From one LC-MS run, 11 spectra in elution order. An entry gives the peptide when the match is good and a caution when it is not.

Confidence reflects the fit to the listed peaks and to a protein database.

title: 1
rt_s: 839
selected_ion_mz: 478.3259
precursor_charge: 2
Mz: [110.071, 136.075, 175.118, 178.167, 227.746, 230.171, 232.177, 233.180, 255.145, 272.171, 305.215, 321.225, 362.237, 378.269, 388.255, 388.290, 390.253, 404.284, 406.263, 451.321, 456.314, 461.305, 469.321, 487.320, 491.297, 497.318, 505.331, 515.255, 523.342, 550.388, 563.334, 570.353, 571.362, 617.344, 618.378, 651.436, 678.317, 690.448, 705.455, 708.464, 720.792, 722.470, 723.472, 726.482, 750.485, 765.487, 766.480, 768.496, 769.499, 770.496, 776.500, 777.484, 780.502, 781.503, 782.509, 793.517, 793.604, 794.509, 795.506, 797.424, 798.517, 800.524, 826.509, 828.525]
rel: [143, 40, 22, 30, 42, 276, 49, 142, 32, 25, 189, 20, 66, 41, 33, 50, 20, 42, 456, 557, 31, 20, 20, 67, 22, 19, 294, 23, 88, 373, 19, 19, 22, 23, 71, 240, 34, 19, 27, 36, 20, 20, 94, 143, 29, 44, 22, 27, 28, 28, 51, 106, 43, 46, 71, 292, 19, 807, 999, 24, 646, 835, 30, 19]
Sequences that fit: no reliable match
Precursor neutral mass: 954.637 Da

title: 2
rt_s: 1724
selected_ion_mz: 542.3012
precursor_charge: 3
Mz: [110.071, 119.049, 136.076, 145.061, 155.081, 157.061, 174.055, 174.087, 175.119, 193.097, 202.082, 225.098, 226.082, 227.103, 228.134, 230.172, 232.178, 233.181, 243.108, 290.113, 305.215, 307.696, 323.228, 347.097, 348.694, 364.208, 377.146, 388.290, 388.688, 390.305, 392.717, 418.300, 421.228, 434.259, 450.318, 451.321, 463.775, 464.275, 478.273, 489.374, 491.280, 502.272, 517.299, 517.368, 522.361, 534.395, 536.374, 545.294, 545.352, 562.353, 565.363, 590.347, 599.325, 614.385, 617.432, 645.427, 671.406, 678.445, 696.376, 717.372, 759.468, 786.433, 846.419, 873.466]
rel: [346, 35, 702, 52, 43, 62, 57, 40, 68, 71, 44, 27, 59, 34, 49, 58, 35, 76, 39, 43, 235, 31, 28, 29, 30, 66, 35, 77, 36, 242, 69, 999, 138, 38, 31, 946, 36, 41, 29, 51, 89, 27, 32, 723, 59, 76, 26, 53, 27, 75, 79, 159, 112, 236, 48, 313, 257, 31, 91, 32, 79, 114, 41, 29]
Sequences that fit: no peptide assigned
Precursor neutral mass: 1623.882 Da

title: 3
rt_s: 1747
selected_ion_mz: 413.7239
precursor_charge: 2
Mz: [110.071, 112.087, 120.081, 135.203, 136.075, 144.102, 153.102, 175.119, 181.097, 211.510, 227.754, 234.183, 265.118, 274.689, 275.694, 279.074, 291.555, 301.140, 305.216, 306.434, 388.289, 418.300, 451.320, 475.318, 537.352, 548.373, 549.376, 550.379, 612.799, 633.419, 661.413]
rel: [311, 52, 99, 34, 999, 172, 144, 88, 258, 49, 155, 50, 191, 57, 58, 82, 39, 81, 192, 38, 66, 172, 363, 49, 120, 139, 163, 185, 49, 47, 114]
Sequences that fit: no confident match
Precursor neutral mass: 825.433 Da

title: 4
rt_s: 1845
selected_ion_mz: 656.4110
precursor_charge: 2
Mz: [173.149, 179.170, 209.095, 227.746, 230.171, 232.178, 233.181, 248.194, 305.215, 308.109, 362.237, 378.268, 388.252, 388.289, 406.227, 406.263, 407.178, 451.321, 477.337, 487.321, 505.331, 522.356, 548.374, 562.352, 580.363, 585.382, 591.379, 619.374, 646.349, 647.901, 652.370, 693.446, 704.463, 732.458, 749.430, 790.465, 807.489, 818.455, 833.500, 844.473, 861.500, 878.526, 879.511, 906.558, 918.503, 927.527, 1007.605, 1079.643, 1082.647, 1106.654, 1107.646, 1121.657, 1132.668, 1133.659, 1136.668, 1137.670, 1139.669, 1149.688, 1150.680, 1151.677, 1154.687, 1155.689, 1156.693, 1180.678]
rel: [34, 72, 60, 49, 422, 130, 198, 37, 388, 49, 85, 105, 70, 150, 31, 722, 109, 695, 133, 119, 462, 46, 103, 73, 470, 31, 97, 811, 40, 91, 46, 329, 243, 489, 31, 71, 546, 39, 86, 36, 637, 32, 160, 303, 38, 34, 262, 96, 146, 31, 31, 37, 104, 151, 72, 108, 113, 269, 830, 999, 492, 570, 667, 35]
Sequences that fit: unassigned
Precursor neutral mass: 1310.807 Da

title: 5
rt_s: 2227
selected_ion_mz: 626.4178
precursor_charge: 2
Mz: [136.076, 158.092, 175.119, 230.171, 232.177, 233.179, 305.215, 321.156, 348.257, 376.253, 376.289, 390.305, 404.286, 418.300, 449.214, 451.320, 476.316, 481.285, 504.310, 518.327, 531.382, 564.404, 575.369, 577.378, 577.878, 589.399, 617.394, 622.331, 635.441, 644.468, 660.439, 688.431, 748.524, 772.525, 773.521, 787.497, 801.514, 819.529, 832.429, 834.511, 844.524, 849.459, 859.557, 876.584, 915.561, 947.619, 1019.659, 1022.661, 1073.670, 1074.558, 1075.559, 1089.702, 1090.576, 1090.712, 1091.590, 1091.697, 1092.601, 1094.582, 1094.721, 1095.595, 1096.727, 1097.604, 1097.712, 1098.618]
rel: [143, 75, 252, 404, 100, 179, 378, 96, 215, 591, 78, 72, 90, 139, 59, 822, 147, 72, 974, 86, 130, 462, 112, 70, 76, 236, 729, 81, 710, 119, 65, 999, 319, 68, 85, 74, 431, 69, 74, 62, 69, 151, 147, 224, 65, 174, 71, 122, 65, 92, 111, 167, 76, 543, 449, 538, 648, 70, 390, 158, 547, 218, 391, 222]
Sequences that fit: no confident match
Precursor neutral mass: 1250.821 Da
Part of the spectrum fits: (+304.21)-VNLGVGAYR, charge 2, m/z 626.87; its peaks: y_1 175.119, b_2 518.327, y_6 622.331, b_4 688.431, b_5 787.497, b_6 844.524, y_8 849.459, b_7 915.561

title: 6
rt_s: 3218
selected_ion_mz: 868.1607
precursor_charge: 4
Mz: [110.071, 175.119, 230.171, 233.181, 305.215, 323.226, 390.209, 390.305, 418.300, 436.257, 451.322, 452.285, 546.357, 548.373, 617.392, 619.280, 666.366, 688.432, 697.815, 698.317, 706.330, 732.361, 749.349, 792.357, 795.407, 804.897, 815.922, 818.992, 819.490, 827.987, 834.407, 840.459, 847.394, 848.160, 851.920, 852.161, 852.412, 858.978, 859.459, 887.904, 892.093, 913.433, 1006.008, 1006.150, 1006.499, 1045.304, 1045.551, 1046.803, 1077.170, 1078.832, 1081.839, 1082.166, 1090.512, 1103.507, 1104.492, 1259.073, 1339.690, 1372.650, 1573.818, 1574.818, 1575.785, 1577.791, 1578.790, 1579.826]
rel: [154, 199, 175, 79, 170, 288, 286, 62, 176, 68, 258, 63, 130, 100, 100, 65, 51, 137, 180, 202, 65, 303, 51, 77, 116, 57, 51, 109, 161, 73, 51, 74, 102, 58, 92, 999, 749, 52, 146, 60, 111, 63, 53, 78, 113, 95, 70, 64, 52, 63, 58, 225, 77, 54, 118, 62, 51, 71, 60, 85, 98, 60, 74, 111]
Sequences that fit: unknown
Precursor neutral mass: 3468.614 Da

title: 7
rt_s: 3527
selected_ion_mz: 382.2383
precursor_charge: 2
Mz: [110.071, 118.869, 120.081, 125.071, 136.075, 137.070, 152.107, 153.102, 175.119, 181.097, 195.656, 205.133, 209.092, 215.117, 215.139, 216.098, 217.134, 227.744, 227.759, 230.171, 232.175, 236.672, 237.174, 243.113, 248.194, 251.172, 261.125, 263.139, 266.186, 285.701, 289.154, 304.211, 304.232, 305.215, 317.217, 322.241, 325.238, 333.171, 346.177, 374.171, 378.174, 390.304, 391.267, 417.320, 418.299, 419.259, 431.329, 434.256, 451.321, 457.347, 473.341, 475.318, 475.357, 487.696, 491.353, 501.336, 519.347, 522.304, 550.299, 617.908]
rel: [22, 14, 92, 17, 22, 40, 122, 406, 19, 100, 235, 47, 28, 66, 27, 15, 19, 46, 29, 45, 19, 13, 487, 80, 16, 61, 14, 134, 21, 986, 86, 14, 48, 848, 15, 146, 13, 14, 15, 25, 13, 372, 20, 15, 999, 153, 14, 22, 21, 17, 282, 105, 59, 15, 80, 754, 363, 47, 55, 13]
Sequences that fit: unknown
Precursor neutral mass: 762.462 Da

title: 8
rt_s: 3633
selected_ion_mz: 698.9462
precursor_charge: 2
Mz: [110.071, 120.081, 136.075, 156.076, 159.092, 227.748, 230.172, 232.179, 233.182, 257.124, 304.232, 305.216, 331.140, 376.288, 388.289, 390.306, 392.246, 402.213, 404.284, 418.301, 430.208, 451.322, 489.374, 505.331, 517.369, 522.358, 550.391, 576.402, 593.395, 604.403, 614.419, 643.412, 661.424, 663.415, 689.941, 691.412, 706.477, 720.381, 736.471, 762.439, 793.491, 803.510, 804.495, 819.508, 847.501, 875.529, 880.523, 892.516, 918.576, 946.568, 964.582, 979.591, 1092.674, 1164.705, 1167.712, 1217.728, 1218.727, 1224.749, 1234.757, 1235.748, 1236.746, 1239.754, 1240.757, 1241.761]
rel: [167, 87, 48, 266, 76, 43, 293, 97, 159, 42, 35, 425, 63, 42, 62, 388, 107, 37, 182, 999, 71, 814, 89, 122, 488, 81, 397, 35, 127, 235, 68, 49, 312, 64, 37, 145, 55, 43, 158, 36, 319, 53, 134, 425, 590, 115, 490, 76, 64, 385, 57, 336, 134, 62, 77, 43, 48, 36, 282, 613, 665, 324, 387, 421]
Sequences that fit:
* (+304.21)-LVSGWVK(+304.21)	fairly high
Share of listed intensity explained: 55%
Precursor neutral mass: 1395.878 Da
Fragment matches: {"159.092": "imm(W)", "305.216": "intact tag", "331.140": "internal SGW", "390.306": "a_1", "418.301": "b_1", "430.208": "internal VSGW", "451.322": "y_1", "489.374": "a_2", "517.369": "b_2", "550.391": "y_2", "576.402": "a_3", "604.403": "b_3", "643.412": "b_4-H2O", "661.424": "b_4", "689.941": "parent-H2O²⁺", "736.471": "y_3", "793.491": "y_4", "819.508": "a_5", "847.501": "b_5", "880.523": "y_5", "918.576": "a_6", "946.568": "b_6", "979.591": "y_6"}

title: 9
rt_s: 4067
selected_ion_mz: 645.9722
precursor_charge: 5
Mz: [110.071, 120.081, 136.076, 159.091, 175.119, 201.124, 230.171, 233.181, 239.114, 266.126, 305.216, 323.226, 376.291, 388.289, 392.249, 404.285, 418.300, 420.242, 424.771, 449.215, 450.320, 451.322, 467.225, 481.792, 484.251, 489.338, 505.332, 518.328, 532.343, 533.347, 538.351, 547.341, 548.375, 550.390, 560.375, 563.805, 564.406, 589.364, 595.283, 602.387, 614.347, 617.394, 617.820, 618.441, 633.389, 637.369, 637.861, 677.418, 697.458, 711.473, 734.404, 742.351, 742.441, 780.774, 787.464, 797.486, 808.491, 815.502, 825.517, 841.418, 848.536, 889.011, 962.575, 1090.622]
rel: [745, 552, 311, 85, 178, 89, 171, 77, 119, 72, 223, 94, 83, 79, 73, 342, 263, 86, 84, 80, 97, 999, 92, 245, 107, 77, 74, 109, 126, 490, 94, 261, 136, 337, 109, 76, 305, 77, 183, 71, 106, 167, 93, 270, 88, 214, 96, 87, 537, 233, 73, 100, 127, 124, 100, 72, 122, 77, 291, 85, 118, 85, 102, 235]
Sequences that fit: unassigned
Precursor neutral mass: 3224.825 Da
Part of the spectrum fits: (+304.21)-LAAGPTFQHFLK(+304.21), charge 3, m/z 646.72; its peaks: y_1 451.322, b_2 489.338, b_3 560.375, y_2 564.406, b_4 617.394, y_3 711.473, y_4 848.536, b_8 1090.622

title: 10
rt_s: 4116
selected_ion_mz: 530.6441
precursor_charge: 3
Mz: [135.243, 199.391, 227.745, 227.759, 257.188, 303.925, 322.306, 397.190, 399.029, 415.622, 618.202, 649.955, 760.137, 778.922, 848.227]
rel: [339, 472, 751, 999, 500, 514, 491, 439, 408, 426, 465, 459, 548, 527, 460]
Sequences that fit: no reliable match
Precursor neutral mass: 1588.910 Da

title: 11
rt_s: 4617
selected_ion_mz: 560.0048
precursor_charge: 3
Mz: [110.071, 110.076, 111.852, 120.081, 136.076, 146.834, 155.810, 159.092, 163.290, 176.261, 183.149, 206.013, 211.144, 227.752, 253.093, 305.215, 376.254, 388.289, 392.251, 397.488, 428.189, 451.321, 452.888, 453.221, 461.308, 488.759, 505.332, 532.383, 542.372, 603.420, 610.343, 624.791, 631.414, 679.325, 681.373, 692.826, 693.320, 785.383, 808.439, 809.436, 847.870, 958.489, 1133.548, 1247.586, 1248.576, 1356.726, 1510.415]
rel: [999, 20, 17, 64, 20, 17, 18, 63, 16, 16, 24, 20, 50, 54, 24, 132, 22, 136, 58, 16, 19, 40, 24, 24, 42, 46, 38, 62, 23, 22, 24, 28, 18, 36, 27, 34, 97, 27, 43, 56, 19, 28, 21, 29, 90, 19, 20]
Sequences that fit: none found
Precursor neutral mass: 1676.993 Da

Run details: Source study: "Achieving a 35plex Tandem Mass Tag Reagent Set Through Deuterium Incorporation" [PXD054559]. Sampled organism(s): Homo sapiens. Enzymatic digestion was performed using trypsin. Precursors were fragmented using HCD.